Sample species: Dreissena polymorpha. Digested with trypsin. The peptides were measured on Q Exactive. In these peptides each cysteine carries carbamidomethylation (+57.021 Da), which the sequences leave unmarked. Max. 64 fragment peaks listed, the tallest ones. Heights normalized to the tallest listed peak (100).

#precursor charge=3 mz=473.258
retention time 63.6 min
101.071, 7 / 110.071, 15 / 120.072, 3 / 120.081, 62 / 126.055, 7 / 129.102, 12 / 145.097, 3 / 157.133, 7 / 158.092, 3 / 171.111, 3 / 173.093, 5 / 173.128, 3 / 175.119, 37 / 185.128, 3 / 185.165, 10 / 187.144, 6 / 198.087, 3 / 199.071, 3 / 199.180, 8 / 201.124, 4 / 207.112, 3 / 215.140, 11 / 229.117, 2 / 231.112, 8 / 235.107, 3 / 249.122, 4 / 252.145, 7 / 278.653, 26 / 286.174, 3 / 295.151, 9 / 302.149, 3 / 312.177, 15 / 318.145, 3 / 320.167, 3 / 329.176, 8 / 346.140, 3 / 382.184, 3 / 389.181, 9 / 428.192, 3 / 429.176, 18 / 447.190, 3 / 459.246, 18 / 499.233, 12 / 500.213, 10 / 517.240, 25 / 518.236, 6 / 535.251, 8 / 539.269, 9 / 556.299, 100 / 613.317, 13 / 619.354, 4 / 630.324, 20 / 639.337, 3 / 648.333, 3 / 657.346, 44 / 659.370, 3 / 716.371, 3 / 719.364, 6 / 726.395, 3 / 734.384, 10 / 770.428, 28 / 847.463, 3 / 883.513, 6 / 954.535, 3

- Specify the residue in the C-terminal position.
  Arginine, i.e. R.

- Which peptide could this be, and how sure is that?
  QSFTAIITPFHR - 99%

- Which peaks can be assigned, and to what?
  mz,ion
101.071,a1
110.071,imm. H
120.081,imm. F
145.097,int. TA-CO
157.133,int. AI-CO
158.092,y1-NH3
173.093,int. TA
175.119,y1
185.128,int. AI
187.144,int. IT-CO
198.087,b2-H2O
199.071,b2-NH3
207.112,int. SF-CO
215.140,int. IT
231.112,int. FT-H2O
235.107,int. SF
249.122,int. FT
278.653,y4 2+
286.174,int. TAI
295.151,y2-NH3
312.177,y2
329.176,y5 2+
346.140,b3-NH3
382.184,int. PFH
447.190,b4-NH3
459.246,y3
517.240,b5-H2O
535.251,b5
539.269,y4-NH3
556.299,y4
613.317,b11-H2O 2+
630.324,b6-H2O
639.337,y5-H2O
648.333,b6
657.346,y5
770.428,y6
883.513,y7